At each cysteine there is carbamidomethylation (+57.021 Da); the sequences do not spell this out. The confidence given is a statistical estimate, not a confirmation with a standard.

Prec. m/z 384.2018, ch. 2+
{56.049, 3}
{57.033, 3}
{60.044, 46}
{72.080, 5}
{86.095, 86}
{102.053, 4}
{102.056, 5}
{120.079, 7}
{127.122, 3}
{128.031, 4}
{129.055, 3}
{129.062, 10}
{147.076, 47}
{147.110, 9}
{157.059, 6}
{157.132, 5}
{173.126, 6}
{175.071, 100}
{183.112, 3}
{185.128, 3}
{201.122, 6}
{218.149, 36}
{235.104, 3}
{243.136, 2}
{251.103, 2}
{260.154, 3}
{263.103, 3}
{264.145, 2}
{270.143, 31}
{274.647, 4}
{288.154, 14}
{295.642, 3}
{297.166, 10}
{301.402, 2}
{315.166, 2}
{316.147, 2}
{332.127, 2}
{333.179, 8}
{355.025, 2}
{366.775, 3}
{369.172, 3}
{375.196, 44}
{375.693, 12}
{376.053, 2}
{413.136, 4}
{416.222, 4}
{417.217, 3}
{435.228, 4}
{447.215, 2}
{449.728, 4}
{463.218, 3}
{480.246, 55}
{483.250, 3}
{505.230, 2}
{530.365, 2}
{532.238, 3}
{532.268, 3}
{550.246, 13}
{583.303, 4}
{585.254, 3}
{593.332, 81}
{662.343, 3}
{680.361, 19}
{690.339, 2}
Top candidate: SSIFDAK
Confidence in the match: firm, 99%
Modifications: none | Precursor mass error: +3.8 ppm | Explained intensity: 84% | Backbone bonds with an ion: 6 of 6 | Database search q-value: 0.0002
Annotated peaks: 175.07 b2, 86.10 imm. L/I, 593.33 y5, 480.25 y4, 147.08 a2, 60.04 a1, 375.20 prec-H2O++, 218.15 y2, 270.14 b3-H2O, 680.36 y6, 288.15 b3, 550.25 b5, 375.69 prec-NH3++, 297.17 y5++, 147.11 y1, 333.18 y3, 120.08 imm. F, 157.06 b2-H2O, 201.12 y2-NH3, 435.23 b4, 662.34 y6-H2O, 463.22 y4-NH3, 263.10 int. FD, 417.22 b4-H2O, 532.24 b5-H2O, 316.15 y3-NH3, 315.17 y3-H2O

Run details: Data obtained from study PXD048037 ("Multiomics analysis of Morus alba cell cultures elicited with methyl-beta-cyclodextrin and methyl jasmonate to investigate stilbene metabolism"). Organism: Morus alba. Recorded for this sample: material: suspension culture cells; extract: total protein, phenol extraction, tryptic digest; time: 72 h. Proteolysis was carried out with trypsin. Fragmentation was carried out by CID, with 6550 iFunnel Q-TOF LC/MS as the instrument.